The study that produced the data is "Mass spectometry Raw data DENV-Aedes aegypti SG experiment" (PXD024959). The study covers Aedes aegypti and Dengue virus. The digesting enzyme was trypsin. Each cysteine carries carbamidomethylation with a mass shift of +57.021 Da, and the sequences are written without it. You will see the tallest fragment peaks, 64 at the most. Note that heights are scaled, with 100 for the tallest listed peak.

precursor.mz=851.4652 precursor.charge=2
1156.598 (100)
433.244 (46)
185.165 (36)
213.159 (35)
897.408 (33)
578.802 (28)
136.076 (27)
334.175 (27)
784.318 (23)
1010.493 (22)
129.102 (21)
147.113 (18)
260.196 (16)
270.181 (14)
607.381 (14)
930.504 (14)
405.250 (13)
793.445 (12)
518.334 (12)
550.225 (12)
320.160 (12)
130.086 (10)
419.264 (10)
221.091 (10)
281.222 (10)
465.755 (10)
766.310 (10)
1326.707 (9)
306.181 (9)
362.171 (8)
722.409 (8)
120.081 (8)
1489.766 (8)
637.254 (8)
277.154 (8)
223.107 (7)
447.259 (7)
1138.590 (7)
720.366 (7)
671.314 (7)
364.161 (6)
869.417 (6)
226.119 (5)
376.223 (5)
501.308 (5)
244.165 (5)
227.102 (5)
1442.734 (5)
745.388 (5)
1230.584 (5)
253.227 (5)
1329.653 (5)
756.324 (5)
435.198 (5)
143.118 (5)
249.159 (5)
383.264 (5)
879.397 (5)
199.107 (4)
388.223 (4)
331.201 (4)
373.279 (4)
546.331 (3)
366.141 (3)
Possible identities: no confident match